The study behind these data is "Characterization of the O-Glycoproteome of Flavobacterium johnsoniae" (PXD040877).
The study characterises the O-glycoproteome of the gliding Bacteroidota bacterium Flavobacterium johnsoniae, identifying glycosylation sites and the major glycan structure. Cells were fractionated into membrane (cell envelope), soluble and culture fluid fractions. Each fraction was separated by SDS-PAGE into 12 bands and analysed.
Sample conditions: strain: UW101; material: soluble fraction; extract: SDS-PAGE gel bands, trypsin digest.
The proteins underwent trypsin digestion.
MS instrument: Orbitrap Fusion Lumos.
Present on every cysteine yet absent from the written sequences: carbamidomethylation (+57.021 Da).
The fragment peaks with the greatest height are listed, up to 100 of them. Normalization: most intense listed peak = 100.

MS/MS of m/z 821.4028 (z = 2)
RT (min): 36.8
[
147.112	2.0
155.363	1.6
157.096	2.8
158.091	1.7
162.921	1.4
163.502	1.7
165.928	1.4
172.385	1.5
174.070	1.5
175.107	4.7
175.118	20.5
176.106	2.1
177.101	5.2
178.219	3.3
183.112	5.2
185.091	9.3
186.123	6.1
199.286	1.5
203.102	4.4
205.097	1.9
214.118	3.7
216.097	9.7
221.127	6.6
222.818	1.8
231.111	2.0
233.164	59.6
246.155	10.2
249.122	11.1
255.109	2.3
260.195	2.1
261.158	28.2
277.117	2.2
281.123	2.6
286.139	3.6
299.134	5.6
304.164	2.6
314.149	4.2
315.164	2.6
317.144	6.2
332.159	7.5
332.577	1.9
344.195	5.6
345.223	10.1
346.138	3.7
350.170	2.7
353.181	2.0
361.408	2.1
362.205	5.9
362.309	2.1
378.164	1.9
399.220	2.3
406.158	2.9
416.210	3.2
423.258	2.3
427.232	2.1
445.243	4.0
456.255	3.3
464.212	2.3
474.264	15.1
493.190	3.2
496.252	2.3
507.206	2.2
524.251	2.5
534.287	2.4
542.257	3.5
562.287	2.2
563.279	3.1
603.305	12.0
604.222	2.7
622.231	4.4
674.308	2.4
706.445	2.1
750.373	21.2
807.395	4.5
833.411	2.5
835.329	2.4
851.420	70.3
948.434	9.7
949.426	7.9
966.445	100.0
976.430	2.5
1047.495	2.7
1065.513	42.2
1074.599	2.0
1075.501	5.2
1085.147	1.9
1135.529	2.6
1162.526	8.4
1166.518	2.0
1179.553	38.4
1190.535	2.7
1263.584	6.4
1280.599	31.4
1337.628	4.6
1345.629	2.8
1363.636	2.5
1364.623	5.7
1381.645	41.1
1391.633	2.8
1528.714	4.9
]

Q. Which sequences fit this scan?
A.
- IFTTNVDTFEEVAR 0.99

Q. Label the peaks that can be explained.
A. 175.118 (y1), 246.155 (y2), 345.223 (y3), 474.264 (y4), 603.305 (y5), 750.373 (y6), 851.420 (y7), 966.445 (y8), 1065.513 (y9), 1179.553 (y10), 1280.599 (y11), 1381.645 (y12), 1528.714 (y13), 261.158 (b2), 362.205 (b3), 158.091 (y1-NH3), 456.255 (y4-H2O), 833.411 (y7-H2O), 948.434 (y8-H2O), 949.426 (y8-NH3), 1047.495 (y9-H2O), 524.251 (y9-H2O²⁺), 1162.526 (y10-NH3), 1263.584 (y11-NH3), 1363.636 (y12-H2O), 1364.623 (y12-NH3), 344.195 (b3-H2O), 445.243 (b4-H2O), 233.164 (a2), 175.107 (int. TT-CO), 185.091 (int. TT-H2O), 186.123 (int. NV-CO), 203.102 (int. TT), 214.118 (int. NV), 216.097 (int. TN), 221.127 (int. FT-CO), 231.111 (int. FT-H2O), 249.122 (int. FT), 277.117 (int. FE), 299.134 (int. TTN-H2O), 315.164 (int. TNV), 317.144 (int. TTN), 332.159 (int. FTT-H2O), 350.170 (int. FTT), 378.164 (int. TFE), 406.158 (int. FEE), 416.210 (int. TTNV), 464.212 (int. FTTN), 493.190 (int. DTFE), 507.206 (int. TFEE)

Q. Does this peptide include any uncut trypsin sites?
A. The peptide contains none.